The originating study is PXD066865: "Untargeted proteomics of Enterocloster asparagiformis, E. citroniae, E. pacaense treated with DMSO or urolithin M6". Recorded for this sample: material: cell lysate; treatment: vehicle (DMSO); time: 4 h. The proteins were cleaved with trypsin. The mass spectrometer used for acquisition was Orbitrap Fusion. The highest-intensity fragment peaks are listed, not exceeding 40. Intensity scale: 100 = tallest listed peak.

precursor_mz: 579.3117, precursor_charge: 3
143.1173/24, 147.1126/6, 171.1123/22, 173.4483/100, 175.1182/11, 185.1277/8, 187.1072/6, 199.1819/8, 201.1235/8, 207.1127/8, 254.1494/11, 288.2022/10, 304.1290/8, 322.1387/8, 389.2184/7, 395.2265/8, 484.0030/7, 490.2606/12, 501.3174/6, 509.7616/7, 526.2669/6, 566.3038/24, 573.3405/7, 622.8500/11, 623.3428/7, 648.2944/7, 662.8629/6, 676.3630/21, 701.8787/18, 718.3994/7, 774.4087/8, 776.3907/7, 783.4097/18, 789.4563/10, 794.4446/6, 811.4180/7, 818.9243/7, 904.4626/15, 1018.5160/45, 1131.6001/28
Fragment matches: 175.1182 y1 +R; 490.2606 y4 +EVS; 676.3630 y5 +K[Carboxymethyl]; 395.2265 y6^2 +I; 904.4626 y7 +D; 1018.5160 y8 +N; 509.7616 y8^2; 1131.6001 y9 +I; 566.3038 y9^2; 622.8500 y10^2 +I; 701.8787 y12^2 +GT; 783.4097 y13^2 +Y; 818.9243 y14^2 +A; 171.1123 b2 +VA; 774.4087 y13-H2O^2; 143.1173 a2; 187.1072 internal VS; 304.1290 internal YGT-H2O; 322.1387 internal YGT
Match: VAYGTIINDIK[Carboxymethyl]EVSR
How sure: favoured, 75%
Observed mass: 1734.913 Da